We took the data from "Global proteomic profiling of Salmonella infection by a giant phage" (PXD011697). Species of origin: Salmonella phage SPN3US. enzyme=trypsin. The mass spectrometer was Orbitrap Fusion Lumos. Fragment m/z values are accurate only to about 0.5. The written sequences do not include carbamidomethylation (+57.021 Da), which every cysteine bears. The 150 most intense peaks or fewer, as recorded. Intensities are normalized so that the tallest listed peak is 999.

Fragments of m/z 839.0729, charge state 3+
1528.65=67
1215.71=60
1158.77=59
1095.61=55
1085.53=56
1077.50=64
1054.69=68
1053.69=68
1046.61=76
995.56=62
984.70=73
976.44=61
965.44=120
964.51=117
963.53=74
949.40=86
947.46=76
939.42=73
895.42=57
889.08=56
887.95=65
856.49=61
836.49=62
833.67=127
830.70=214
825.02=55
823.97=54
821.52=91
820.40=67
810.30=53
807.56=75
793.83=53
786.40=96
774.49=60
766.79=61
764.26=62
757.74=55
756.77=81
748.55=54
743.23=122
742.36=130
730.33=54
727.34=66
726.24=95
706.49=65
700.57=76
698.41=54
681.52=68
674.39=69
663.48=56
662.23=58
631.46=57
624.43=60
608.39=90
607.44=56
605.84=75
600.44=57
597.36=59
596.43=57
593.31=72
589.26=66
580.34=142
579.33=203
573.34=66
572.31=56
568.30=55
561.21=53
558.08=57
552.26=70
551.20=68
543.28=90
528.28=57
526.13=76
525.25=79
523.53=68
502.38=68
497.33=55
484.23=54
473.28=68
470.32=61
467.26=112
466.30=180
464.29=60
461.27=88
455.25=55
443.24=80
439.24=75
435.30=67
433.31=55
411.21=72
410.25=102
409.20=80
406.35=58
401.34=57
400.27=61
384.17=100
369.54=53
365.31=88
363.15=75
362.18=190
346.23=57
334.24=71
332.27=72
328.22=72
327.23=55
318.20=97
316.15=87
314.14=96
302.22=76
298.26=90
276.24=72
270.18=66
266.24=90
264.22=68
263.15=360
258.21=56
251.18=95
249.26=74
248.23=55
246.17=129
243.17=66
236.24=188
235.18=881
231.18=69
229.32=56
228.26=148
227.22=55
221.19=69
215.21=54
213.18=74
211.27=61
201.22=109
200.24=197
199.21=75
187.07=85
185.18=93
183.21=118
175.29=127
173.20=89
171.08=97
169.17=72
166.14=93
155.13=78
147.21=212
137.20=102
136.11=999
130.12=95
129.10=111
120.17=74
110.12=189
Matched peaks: 110.12: Imm-H; 129.10: y1-H2O; 136.11: Imm-Y; 147.21: y1; 228.26: y2-H2O; 235.18: a2; 246.17: y2; 263.15: b2; 362.18: b6++; 409.20: y3; 410.25: b3; 466.30: y4; 525.25: b4; 543.28: b9++ or y9++; 579.33: y5; 742.36: y6; 830.70: b14++
ID: YVM[+15.9949]DVVQHPDTETELYIGYVK
Confidence: near certain
Alternatives: none found
PTMs: oxidation on M3 | Error: -0.8 ppm | Intensity explained: 30% | Species: Salmonella phage | Order not shown by the fragments: Y1-V2, Q7-E14